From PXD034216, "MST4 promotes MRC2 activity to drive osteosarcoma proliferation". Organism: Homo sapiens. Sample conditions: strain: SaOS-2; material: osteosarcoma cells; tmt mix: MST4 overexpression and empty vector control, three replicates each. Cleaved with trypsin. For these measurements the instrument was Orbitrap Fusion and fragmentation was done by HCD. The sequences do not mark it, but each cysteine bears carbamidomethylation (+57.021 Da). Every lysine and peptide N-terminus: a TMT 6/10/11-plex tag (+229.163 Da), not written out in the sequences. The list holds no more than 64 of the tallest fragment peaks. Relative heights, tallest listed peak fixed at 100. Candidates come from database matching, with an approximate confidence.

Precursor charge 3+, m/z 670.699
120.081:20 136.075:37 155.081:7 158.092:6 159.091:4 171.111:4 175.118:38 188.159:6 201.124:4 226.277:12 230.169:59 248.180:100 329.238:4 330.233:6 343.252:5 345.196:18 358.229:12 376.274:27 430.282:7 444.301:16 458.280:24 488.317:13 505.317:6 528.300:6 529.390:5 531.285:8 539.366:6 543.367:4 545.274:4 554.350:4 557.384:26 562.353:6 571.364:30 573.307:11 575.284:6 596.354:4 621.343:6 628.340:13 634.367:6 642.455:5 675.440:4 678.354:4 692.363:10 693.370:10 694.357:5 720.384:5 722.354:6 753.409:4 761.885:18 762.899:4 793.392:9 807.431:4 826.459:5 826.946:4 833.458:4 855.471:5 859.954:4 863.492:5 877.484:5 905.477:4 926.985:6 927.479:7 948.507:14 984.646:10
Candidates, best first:
- ESEFALRPTFDLTVR, probability 0.99
Mods: only the fixed ones
Elemental formula: C88[13C]4H145N22[15N]O27
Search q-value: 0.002
From protein: E3 ISG15--protein ligase HERC5 (HERC5, Q9UII4)
Protein positions: 672-686
Residues whose order the peaks leave open: E1-E3, L6-R7, P8-D11, L12-V14
Marked peaks:
* 175.12 = y1
* 488.32 = y4
* 948.51 = y8
* 575.28 = b3
* 722.35 = b4
* 793.39 = b5
* 761.89 = b11^2+
* 158.09 = y1-NH3
* 833.46 = y7-H2O
* 859.95 = b13-H2O^2+
* 694.36 = a4
* 120.08 = F immonium
* 230.17 = cleaved tag